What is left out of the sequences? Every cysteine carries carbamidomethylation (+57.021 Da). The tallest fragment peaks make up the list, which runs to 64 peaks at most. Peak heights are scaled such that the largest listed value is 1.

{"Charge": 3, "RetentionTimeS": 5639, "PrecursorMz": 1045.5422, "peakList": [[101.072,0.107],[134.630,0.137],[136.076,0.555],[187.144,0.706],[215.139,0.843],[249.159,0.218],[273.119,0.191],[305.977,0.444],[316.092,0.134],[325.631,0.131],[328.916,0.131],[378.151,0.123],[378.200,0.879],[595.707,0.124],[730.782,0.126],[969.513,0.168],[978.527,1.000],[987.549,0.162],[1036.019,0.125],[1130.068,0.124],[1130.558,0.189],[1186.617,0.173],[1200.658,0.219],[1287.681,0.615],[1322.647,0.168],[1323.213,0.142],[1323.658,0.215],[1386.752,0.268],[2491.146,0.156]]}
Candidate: TIYISGQIGMDPSSGQLVSGGVAEEAKQALK
Match probability: 0.90
Modifications: none
Theoretical neutral mass: 3133.5965 Da
Error: +2.6 ppm
Matched intensity: 74%
Backbone bonds with an ion: 11 of 30
Protein match: 2-iminobutanoate/2-iminopropanoate deaminase (RIDA, P52758)
Organism: Homo sapiens
Neutral mass: 3133.605 Da
Fragment ions: imm Q (101.07), imm Y (136.08), a2 (187.14), b2 (215.14), internal SGQ (273.12), b3 (378.20), y20-H2O²⁺ (969.51), y20²⁺ (978.53), y9 (987.55), y21²⁺ (1036.02), y23²⁺ (1130.07), y24²⁺ (1186.62), y12 (1200.66), y13 (1287.68), y27²⁺ (1322.65), y14 (1386.75)

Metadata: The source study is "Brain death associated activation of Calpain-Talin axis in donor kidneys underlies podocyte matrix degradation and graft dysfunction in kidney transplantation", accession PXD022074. Taxonomy: Homo sapiens. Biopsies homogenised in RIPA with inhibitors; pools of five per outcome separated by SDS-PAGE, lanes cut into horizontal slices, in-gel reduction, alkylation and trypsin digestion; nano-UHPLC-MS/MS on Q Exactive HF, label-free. Experimental condition: run type: fraction series; material: kidney cortex biopsy, pooled; fraction: gel slice 23. Protease for the digest: trypsin. Measurements were performed with Q Exactive HF as the instrument.